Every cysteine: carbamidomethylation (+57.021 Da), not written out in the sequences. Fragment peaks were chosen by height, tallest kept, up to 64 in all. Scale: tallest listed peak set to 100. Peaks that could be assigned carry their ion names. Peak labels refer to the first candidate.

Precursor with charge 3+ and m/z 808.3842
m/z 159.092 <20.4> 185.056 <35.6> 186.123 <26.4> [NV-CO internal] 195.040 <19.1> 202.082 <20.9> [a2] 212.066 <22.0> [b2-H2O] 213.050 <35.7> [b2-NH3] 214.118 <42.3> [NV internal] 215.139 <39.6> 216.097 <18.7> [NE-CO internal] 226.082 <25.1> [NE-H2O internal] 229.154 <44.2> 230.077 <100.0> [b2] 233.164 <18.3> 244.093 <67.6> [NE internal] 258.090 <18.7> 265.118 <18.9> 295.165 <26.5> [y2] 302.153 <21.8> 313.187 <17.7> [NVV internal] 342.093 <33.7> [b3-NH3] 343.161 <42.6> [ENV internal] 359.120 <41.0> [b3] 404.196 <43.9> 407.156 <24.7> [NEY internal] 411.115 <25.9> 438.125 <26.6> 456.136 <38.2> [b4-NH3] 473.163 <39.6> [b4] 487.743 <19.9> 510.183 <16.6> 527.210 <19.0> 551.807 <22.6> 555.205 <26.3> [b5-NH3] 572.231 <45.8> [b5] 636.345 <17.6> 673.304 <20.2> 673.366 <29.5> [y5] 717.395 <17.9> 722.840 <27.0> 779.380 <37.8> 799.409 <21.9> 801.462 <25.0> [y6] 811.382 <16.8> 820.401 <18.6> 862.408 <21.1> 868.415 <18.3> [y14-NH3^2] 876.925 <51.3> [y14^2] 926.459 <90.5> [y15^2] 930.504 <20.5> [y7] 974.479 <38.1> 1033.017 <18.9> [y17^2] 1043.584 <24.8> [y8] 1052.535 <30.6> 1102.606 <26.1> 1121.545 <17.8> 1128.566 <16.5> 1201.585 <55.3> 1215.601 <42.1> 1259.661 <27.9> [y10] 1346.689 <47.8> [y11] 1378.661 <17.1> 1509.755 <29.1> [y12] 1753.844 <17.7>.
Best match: DNENVVNEYSSELEKHQLYI
Reliability: firm, 99%
Chemical formula: C105H159N27O39 | Precursor error: +0.8 ppm | Bonds covered: 13 of 19 | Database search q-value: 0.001 | Source protein: Fibrinogen beta chain (FGB, P02675) | Position in protein: 164-183 | Organism: Homo sapiens | Precursor neutral mass: 2422.131 Da | Peptide ends: one end was not made by the enzyme | Order not shown by the fragments: D1-N2, N7-E8, S11-E12, H16-L18, Y19-I20

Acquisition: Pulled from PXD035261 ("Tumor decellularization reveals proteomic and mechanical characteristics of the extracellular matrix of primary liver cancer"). organism=Homo sapiens. For digestion, trypsin was used. For these measurements the instrument was Orbitrap Fusion Lumos and fragmentation was done by HCD.